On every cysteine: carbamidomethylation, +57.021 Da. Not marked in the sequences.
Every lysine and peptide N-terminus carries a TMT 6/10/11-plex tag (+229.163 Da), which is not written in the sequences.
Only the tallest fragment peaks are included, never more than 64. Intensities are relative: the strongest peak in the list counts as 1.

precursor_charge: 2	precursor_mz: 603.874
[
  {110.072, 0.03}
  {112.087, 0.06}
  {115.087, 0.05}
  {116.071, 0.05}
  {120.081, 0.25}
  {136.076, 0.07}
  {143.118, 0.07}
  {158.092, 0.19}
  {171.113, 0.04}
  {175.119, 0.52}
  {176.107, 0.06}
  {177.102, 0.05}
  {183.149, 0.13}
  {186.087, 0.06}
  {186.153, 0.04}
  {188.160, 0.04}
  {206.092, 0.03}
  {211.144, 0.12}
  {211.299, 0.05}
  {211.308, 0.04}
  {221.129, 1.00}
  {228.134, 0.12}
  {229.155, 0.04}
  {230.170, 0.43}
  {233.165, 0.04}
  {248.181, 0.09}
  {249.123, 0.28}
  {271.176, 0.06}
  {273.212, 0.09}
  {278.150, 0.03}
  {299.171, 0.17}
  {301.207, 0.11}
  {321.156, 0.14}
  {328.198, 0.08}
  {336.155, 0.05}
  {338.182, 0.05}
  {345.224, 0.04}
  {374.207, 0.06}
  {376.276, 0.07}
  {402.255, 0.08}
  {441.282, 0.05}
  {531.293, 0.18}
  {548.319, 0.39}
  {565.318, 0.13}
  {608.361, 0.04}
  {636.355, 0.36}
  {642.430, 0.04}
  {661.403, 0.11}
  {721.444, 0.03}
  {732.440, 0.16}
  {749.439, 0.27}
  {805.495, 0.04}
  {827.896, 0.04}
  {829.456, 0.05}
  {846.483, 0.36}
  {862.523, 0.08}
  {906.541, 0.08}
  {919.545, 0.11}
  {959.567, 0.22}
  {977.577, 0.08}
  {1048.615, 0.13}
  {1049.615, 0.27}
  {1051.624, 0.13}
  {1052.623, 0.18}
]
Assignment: ATYALLGLR
ID confidence: 99%
Modified residues: only the fixed ones; Share of listed intensity explained: 35%; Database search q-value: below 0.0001; Taxon: Synechococcus elongatus; Residues the ladder does not order: none
Fragment matches: y1 at 175.119, y3 at 345.224, y6 at 642.430, y7 at 805.495, y8 at 906.541, b1 at 301.207, b2 at 402.255, b3 at 565.318, b4 at 636.355, b5 at 749.439, b6 at 862.523, b7 at 919.545, y1-NH3 at 158.092, y2-NH3 at 271.176, y3-NH3 at 328.198, y4-NH3 at 441.282, a1 at 273.212, a4 at 608.361, a5 at 721.444, TYA internal at 336.155, imm R-NH3 at 112.087, imm Y at 136.076, whole tag at 230.170

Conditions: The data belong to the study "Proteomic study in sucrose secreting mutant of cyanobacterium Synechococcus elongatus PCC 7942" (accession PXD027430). Taxon: Synechococcus elongatus PCC 7942 = FACHB-805. Sample details: strain: PCC 7942. The proteins were cleaved with trypsin. The mass spectrometer used for acquisition was Q Exactive HF.